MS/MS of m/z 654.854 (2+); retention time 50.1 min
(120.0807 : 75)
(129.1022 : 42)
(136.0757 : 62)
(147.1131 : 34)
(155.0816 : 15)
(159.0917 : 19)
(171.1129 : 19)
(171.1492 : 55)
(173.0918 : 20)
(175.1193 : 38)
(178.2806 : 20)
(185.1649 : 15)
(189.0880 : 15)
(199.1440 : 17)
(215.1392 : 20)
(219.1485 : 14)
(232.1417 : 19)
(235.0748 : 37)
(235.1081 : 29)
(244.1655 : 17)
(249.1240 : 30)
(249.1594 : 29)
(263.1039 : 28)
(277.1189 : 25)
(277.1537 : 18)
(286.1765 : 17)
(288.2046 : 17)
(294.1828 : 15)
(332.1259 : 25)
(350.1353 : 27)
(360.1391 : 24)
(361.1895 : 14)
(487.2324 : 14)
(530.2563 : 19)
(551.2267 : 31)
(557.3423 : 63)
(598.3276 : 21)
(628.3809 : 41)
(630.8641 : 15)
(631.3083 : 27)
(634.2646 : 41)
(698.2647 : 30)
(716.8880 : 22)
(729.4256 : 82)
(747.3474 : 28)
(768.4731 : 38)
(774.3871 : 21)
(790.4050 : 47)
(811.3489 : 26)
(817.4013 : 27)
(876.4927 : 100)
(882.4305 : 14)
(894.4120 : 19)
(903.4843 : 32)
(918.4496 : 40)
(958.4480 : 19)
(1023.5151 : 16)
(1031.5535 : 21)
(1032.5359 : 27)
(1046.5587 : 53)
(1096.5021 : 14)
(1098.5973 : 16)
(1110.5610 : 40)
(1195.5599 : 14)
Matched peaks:
175.1193: y1
288.2046: y2
557.3423: y5
628.3809: y6
729.4256: y7
876.4927: y8
1110.5610: y10
199.1440: b2
286.1765: b3
1046.5587: y10-CH4SO
171.1492: a2
120.0807: F immonium
Best candidate: VVSM(+15.99)FTAPTAIR, probability 0.99
Modified residues: oxidation on M4; Monoisotopic mass: 1307.6908 Da; Explained intensity: 32%

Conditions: Proteins were proteolysed with trypsin. Instrument | Orbitrap Fusion Lumos.